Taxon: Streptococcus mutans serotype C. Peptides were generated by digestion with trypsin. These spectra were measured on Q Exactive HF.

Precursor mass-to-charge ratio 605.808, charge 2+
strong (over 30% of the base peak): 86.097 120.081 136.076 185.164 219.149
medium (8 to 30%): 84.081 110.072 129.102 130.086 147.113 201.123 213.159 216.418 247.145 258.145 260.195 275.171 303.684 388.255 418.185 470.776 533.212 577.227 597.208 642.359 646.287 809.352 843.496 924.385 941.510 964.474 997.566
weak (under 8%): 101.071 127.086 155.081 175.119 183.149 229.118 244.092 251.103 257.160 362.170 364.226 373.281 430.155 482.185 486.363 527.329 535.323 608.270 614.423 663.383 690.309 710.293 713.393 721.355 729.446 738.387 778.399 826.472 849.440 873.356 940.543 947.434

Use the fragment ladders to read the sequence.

The precursor has m/z 605.808 and charge 2+, which gives a neutral mass of 1209.601 Da.

For the y series, read from the C-terminus and start from water plus a proton (19.018):
y1 147.113: +128.095 = K
y2 275.171: +128.058 = Q
y3 388.255: +113.084 = L/I
y4 535.323: +147.068 = F
y5 663.383: +128.060 = Q
y7 849.440: +186.057 = a gap consistent with A + D, or E + G
y8 964.474: +115.034 = D
Step from the last y ion to MH+: 246.13 = a gap consistent with F + V

b series, N-terminal end first, starting from the mass of a proton (1.007):
b2 247.145: +246.138 = a gap consistent with F + V
b3 362.170: +115.025 = D

Reading, N- to C-terminus: [246.138]D[186.057]QFLQK (unresolved stretches are given as masses). L = Leu or Ile.

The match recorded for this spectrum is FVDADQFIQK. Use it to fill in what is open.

- FV: calculated 246.137, observed 246.138
- AD: calculated 186.064, observed 186.057
Peptide mass: 1209.603 Da (calculated).

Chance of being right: 0.99
Marked peaks:
immonium K-NH3: 84.081
immonium L/I: 86.097
immonium Q: 101.071
immonium F: 120.081
y1-H2O: 129.102
y1-NH3: 130.086
y1: 147.113
a2: 219.149
int. DQ: 244.092
b2: 247.145
y2-H2O: 257.160
y2-NH3: 258.145
y2: 275.171
b3: 362.170
y3: 388.255
int. DADQ: 430.155
y4: 535.323
y5: 663.383
y7: 849.440
y8: 964.474
Further peaks fit a co-eluting peptide: RKEIDLADYLDM(+15.99)C(+57.02)R, charge 3, m/z 605.29; its peaks: y1 175.119, y3 482.185, b4 527.329, y4 597.208, b5 642.359, y5 710.293, b7 826.472, y6 873.356